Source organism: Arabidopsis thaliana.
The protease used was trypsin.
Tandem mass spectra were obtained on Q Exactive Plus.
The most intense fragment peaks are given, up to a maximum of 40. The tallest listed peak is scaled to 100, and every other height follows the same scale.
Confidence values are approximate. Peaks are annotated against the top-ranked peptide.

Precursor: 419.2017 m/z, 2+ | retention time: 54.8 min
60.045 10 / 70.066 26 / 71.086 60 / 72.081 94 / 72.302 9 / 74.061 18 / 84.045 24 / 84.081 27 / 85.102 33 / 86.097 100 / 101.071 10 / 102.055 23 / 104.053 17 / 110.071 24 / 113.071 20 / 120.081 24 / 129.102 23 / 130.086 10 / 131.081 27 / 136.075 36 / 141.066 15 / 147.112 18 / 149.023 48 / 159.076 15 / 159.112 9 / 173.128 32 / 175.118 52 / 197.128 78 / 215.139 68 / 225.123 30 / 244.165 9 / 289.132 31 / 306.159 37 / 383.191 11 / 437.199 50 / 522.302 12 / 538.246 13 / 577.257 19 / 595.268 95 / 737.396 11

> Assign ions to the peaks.
immonium T = 74.06 | immonium E-H2O = 84.05 | immonium L/I = 86.10 | a1+ = 102.06 | immonium M = 104.05 | internal GT-CO = 131.08 | internal GT-H2O = 141.07 | internal GT = 159.08 | y1+ = 175.12 | a2+ = 215.14 | b2-H2O+ = 225.12 | y2-NH3+ = 289.13 | y2+ = 306.16 | b4-H2O+ = 383.19 | y3+ = 437.20 | y4+ = 538.25 | y5-H2O+ = 577.26 | y5+ = 595.27

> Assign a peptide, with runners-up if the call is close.
ELGTMMR
Estimated confidence: almost certain

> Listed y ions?
y1, y2, y3, y4 and y5.

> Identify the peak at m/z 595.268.
The ion observed at m/z 595.268 is y5+. It represents the last 5 residues (GTMMR), charge 1+.

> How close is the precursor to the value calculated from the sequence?
The mass error is +0.5 ppm, as the calculated m/z is 419.2015.

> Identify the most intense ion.
m/z 86.097: immonium L/I, the immonium ion of leucine or isoleucine.